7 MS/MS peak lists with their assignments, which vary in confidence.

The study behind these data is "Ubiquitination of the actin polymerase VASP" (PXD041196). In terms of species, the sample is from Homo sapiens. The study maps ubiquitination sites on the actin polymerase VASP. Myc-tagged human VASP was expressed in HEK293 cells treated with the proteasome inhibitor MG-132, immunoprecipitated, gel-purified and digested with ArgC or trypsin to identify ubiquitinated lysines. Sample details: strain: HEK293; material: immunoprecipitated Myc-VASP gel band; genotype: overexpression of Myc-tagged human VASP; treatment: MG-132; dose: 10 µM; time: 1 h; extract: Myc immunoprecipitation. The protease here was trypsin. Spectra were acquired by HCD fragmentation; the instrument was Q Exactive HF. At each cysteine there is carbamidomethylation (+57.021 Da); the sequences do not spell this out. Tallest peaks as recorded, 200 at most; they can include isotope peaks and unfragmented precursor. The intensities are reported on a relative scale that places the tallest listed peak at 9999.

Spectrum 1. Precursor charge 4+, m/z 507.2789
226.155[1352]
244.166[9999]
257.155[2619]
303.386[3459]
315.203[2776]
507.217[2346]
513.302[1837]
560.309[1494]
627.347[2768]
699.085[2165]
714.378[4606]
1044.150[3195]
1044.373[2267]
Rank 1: AAKRPRGSRGSEPYTPAPK (weak)
Neutral mass: 2025.086 Da
Labelled peaks: 244.166 -> y2 +PK | 315.203 -> y3 +A | 513.302 -> y5 +TP | 257.155 -> y5++ | 627.347 -> b12++ | 226.155 -> y2-H2O

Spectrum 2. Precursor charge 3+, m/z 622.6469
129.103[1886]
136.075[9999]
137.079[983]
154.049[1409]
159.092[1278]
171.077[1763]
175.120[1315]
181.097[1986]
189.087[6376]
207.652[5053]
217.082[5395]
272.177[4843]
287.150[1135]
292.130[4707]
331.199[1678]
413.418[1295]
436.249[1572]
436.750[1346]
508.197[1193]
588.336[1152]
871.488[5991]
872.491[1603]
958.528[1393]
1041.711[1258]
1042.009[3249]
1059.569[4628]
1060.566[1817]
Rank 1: SEYQWITSPSVKEPSK (strong)
Modifications: none
Share of listed intensity explained: 68%
Organism: Homo sapiens
Neutral mass: 1864.919 Da
Labelled peaks: 331.199 -> y3 +PSK | 588.336 -> y5 +KE | 871.488 -> y8 +PSV | 436.249 -> y8++ | 958.528 -> y9 +S | 1059.569 -> y10 +T | 217.082 -> b2 +SE | 129.103 -> y1-H2O | 189.087 -> a2 | 292.130 -> int. YQ | 136.075 -> imm. Y | 159.092 -> imm. W | 137.079 -> imm. Y isotope | 436.750 -> y8++ isotope | 872.491 -> y8 isotope | 1060.566 -> y10 isotope

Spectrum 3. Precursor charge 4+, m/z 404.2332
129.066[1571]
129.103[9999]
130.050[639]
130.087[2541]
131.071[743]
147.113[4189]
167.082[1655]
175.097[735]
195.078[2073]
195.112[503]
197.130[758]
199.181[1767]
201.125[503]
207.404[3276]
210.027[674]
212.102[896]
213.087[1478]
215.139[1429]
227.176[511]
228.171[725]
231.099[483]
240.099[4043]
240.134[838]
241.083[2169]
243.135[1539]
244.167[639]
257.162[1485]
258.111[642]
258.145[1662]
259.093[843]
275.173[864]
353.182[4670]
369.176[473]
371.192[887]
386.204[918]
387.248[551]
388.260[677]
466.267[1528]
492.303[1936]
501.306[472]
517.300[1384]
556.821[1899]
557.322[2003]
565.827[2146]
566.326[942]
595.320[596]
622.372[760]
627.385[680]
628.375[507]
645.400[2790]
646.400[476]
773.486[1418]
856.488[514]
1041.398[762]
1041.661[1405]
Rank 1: QELLEEVKKELQK (very strong)
Modifications: none
Share of listed intensity explained: 74%
Organism: Homo sapiens
Neutral mass: 1612.904 Da
Labelled peaks: 147.113 -> y1 +K | 275.173 -> y2 +Q | 388.260 -> y3 +L | 517.300 -> y4 +E | 645.400 -> y5 +K | 773.486 -> y6 +K | 387.248 -> y6++ | 501.306 -> y8++ +EV | 565.827 -> y9++ +E | 622.372 -> y10++ +L | 258.111 -> b2 +QE | 371.192 -> b3 +L | 129.103 -> y1-H2O | 130.087 -> y1-NH3 | 257.162 -> y2-H2O | 258.145 -> y2-NH3 | 627.385 -> y5-H2O | 628.375 -> y5-NH3 | 492.303 -> y8-H2O++ | 556.821 -> y9-H2O++ | 557.322 -> y9-NH3++ | 240.099 -> b2-H2O | 241.083 -> b2-NH3 | 353.182 -> b3-H2O | 466.267 -> b4-H2O | 595.320 -> b5-H2O | 199.181 -> int. LL-CO | 215.139 -> int. EL-CO | 227.176 -> int. LL | 228.171 -> int. VK | 231.099 -> int. EE-CO | 243.135 -> int. EL | 259.093 -> int. EE | 566.326 -> y9++ isotope | 646.400 -> y5 isotope

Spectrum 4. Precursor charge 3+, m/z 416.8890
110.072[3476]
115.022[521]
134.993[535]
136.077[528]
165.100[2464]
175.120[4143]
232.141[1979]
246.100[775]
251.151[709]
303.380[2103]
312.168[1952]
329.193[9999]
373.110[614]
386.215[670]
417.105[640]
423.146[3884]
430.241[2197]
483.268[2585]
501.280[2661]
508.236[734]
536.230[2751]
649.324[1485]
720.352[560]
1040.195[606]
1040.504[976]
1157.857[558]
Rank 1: [+42.0106]-MELRKYGPGR (strong)
Modifications: acetylation on the N-terminus
Share of listed intensity explained: 43%
Organism: Homo sapiens
Neutral mass: 1247.645 Da
Labelled peaks: 175.120 -> y1 +R | 232.141 -> y2 +G | 329.193 -> y3 +P | 165.100 -> y3++ | 386.215 -> y4 +G | 312.168 -> y3-NH3 | 136.077 -> imm. Y

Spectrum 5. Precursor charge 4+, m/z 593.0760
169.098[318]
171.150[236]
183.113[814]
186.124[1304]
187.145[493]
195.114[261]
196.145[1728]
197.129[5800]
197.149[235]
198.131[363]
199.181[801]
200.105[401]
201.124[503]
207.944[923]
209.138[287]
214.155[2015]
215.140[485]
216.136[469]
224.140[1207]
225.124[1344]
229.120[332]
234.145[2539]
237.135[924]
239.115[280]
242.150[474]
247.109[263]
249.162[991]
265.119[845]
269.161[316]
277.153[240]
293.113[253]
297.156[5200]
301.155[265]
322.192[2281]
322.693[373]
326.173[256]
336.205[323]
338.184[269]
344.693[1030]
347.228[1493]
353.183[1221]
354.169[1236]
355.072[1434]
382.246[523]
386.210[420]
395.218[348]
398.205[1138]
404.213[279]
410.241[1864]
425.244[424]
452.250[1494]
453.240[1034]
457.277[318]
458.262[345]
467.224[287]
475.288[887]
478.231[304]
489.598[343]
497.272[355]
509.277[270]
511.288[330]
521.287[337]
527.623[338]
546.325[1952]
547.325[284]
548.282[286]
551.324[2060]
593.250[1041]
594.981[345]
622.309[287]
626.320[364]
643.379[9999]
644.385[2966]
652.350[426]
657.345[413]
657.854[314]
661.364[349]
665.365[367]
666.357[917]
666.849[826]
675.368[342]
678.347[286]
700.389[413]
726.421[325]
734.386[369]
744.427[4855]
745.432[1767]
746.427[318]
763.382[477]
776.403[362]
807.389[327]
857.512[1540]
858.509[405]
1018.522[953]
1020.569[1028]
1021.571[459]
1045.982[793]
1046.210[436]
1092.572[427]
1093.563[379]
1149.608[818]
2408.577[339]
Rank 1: QLEVVHTLDGKEYITPAQISK (very strong)
Modifications: none
Share of listed intensity explained: 80%
Organism: Homo sapiens
Neutral mass: 2368.275 Da
Labelled peaks: 234.145 -> y2 +SK | 347.228 -> y3 +I | 475.288 -> y4 +Q | 546.325 -> y5 +A | 643.379 -> y6 +P | 322.192 -> y6++ | 744.427 -> y7 +T | 857.512 -> y8 +I | 1020.569 -> y9 +Y | 1149.608 -> y10 +E | 242.150 -> b2 +QL | 1092.572 -> b10 | 216.136 -> y2-H2O | 457.277 -> y4-H2O | 458.262 -> y4-NH3 | 726.421 -> y7-H2O | 224.140 -> b2-H2O | 225.124 -> b2-NH3 | 353.183 -> b3-H2O | 354.169 -> b3-NH3 | 452.250 -> b4-H2O | 453.240 -> b4-NH3 | 551.324 -> b5-H2O | 344.693 -> b6-H2O++ | 395.218 -> b7-H2O++ | 1018.522 -> b9-NH3 | 509.277 -> b9-H2O++ | 666.357 -> b12-H2O++ | 666.849 -> b12-NH3++ | 214.155 -> a2 | 169.098 -> int. PA | 183.113 -> int. IS-H2O | 186.124 -> int. GK | 187.145 -> int. TL-CO | 197.129 -> int. TL-H2O | 200.105 -> int. AQ | 201.124 -> int. IS | 209.138 -> int. VH-CO | 215.140 -> int. TL | 229.120 -> int. EV | 237.135 -> int. VH | 239.115 -> int. HT | 249.162 -> int. YI-CO | 265.119 -> int. EY-CO | 277.153 -> int. YI | 293.113 -> int. EY | 297.156 -> int. PAQ | 336.205 -> int. VVH | 338.184 -> int. VHT | 398.205 -> int. TPAQ | 410.241 -> int. PAQI | 467.224 -> int. HTLD | 478.231 -> int. GKEY | 497.272 -> int. PAQIS | 198.131 -> int. TL-H2O isotope | 322.693 -> y6++ isotope | 547.325 -> y5 isotope | 644.385 -> y6 isotope | 745.432 -> y7 isotope | 858.509 -> y8 isotope | 1021.571 -> y9 isotope

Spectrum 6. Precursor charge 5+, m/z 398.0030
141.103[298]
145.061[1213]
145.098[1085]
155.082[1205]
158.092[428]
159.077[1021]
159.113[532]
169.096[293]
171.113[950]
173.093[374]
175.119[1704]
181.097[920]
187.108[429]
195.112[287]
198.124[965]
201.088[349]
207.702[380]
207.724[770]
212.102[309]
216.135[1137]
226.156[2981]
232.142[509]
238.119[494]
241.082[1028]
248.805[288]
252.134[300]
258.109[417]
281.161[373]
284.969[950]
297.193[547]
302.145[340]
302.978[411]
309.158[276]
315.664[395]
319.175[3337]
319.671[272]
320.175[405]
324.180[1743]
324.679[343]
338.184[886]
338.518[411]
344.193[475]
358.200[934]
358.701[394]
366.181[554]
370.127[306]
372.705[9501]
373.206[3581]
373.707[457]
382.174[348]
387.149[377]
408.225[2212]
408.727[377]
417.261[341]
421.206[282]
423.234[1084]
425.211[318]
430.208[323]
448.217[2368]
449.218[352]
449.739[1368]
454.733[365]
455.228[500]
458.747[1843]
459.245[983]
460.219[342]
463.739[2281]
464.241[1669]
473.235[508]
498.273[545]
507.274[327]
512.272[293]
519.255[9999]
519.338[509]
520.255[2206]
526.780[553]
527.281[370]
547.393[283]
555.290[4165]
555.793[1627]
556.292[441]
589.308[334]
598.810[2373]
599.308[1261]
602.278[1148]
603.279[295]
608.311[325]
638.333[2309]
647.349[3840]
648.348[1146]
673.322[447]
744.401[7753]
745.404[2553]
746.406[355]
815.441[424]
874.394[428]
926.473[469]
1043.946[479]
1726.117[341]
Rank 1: VSKQEEASGGPTAPKAESGR (very strong)
Modifications: none
Share of listed intensity explained: 77%
Organism: Homo sapiens
Neutral mass: 1984.979 Da
Labelled peaks: 175.119 -> y1 +R | 232.142 -> y2 +G | 319.175 -> y3 +S | 448.217 -> y4 +E | 519.255 -> y5 +A | 647.349 -> y6 +K | 324.180 -> y6++ | 744.401 -> y7 +P | 372.705 -> y7++ | 248.805 -> y7+++ | 815.441 -> y8 +A | 408.225 -> y8++ | 458.747 -> y9++ +T | 507.274 -> y10++ +P | 187.108 -> b2 +VS | 430.208 -> b8++ | 158.092 -> y1-NH3 | 302.145 -> y3-NH3 | 315.664 -> y6-NH3++ | 449.739 -> y9-H2O++ | 498.273 -> y10-H2O++ | 526.780 -> y11-H2O++ | 555.290 -> y12-H2O++ | 598.810 -> y13-H2O++ | 169.096 -> b2-H2O | 297.193 -> b3-H2O | 421.206 -> b8-H2O++ | 159.113 -> a2 | 145.061 -> int. SG | 145.098 -> int. TA-CO | 155.082 -> int. GP | 159.077 -> int. AS | 173.093 -> int. TA | 198.124 -> int. SK-H2O | 201.088 -> int. EA | 212.102 -> int. GGP | 216.135 -> int. SK | 226.156 -> int. PK | 258.109 -> int. QE | 344.193 -> int. SKQ | 473.235 -> int. SKQE | 320.175 -> y3 isotope | 324.679 -> y6++ isotope | 373.206 -> y7++ isotope | 373.707 -> y7++ 2nd isotope | 408.727 -> y8++ isotope | 449.218 -> y4 isotope | 459.245 -> y9++ isotope | 520.255 -> y5 isotope | 527.281 -> y11-H2O++ isotope | 555.793 -> y12-H2O++ isotope | 556.292 -> y12-H2O++ 2nd isotope | 599.308 -> y13-H2O++ isotope | 648.348 -> y6 isotope | 745.404 -> y7 isotope | 746.406 -> y7 2nd isotope

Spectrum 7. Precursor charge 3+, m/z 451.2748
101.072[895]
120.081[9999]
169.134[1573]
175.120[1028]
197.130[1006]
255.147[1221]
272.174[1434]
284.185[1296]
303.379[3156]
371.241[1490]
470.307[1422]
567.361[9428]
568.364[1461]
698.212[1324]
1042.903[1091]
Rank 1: VLQPTVFPVVPR (strong)
Modifications: none
Share of listed intensity explained: 85%
Organism: Homo sapiens
Neutral mass: 1350.803 Da
Labelled peaks: 175.120 -> y1 +R | 272.174 -> y2 +P | 371.241 -> y3 +V | 470.307 -> y4 +V | 567.361 -> y5 +P | 284.185 -> y5++ | 255.147 -> y2-NH3 | 169.134 -> int. PV-CO | 197.130 -> int. PV | 101.072 -> imm. Q | 120.081 -> imm. F | 568.364 -> y5 isotope